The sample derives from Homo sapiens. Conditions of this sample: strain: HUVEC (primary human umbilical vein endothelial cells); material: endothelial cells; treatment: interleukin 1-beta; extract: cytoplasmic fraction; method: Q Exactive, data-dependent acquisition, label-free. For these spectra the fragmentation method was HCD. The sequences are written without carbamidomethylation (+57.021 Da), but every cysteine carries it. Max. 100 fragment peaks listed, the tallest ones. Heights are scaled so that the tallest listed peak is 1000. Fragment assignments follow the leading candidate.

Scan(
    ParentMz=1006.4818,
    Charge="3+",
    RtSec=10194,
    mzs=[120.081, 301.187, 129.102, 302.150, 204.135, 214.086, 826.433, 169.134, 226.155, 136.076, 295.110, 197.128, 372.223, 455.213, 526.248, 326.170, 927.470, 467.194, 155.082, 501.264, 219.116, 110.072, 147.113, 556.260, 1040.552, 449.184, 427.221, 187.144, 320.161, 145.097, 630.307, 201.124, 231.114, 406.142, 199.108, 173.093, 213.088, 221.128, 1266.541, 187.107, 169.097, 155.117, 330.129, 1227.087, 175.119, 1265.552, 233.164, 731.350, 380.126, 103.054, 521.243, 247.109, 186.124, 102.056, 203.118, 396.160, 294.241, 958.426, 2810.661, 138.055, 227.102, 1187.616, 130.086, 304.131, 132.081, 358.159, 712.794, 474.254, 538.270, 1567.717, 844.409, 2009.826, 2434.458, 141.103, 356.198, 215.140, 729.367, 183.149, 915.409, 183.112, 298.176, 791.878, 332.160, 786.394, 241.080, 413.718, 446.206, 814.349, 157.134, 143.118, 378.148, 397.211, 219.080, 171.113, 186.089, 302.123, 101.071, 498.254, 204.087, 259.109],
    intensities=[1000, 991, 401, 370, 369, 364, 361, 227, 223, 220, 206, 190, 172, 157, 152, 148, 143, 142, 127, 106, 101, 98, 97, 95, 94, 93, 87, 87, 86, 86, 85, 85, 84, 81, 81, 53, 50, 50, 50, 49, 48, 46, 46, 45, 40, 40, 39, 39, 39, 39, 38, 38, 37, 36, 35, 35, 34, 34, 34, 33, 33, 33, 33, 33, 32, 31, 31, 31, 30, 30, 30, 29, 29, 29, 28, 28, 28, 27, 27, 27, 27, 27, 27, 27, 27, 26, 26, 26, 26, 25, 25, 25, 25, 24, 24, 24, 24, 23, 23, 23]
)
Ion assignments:
- y2+ +KG, 204.135
- y3+ +P, 301.187
- y4+ +A, 372.223
- y5+ +E, 501.264
- y6+ +E, 630.307
- y7+ +V, 729.367
- y8+ +P, 826.433
- y8++, 413.718
- y9+ +T, 927.470
- y10+ +L, 1040.552
- y11+ +F, 1187.616
- b2+ +AT, 173.093
- b3+ +F, 320.161
- b4+ +M(ox), 467.194
- y2-H2O+, 186.124
- y2-NH3+, 187.107
- b2-H2O+, 155.082
- b3-H2O+, 302.150
- b4-H2O+, 449.184
- a2+, 145.097
- AP-CO internal, 141.103
- AP internal, 169.097
- PV-CO internal, 169.134
- TP-CO internal, 171.113
- LT-CO internal, 187.144
- PV internal, 197.128
- TP internal, 199.108
- LT internal, 215.140
- M(ox)V-CO internal, 219.116
- PK internal, 226.155
- PE internal, 227.102
- M(ox)V internal, 247.109
- FM(ox) internal, 295.110
- TPV internal, 298.176
- M(ox)VG internal, 304.131
- PVE internal, 326.170
- EEA internal, 330.129
- VEE internal, 358.159
- TFM(ox)-H2O internal, 378.148
- TFM(ox) internal, 396.160
- TPVE internal, 427.221
- PVEE internal, 455.213
- PVEEA internal, 526.248
- imm(E), 102.056
- imm(F), 120.081
- imm(Y), 136.076
Sequence: ATFM(ox)VGSYGPRPEEYEFLTPVEEAPKG
Posterior probability: 99%
Modifications: oxidation on M4
Error: +2.4 ppm
Matched intensity: 71%
Backbone bonds with an ion: 13 of 26
Species: Homo sapiens